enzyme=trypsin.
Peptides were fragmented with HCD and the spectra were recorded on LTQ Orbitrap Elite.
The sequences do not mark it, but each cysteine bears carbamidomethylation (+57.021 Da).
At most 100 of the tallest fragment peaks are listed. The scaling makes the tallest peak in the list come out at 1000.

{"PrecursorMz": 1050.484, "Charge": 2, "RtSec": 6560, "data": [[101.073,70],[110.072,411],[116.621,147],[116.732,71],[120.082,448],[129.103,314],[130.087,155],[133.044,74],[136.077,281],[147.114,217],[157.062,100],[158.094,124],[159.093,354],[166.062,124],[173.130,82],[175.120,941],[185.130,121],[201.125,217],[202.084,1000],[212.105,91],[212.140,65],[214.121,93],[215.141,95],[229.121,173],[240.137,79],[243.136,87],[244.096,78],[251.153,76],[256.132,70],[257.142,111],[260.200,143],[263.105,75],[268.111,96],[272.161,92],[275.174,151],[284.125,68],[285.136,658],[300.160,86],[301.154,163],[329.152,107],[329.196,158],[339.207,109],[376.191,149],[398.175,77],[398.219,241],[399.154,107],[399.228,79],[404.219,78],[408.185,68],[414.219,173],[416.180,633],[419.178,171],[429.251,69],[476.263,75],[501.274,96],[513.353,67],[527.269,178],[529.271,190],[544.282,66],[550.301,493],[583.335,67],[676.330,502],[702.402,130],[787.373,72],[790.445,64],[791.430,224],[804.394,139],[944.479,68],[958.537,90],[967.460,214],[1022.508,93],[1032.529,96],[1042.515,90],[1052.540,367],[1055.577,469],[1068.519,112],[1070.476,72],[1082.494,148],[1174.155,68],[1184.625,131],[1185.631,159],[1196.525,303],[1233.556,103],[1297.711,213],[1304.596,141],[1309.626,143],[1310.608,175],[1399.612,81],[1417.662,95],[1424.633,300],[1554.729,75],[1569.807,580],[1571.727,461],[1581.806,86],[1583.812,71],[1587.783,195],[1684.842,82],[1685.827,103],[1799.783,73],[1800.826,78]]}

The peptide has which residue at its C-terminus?
Lysine [K].

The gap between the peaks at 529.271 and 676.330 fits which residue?
The separation is 147.059, consistent with phenylalanine (F) at residue mass 147.068.

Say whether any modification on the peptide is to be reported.
No reportable modification.

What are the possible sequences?
1. SNVDIFDLNDYQGSQEGAK, 0.99

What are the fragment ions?
147.114	y1
275.174	y3
404.219	y4
804.394	y8
967.460	y9
1082.494	y10
1196.525	y11
1309.626	y12
1571.727	y14
1799.783	y16
202.084	b2
301.154	b3
416.180	b4
529.271	b5
676.330	b6
1424.633	b12
129.103	y1-H2O
130.087	y1-NH3
201.125	y2-NH3
787.373	y8-NH3
284.125	b3-NH3
398.175	b4-H2O
399.154	b4-NH3
501.274	a5
329.152	int. NVD
376.191	int. DIF
101.073	immonium Q
120.082	immonium F
136.077	immonium Y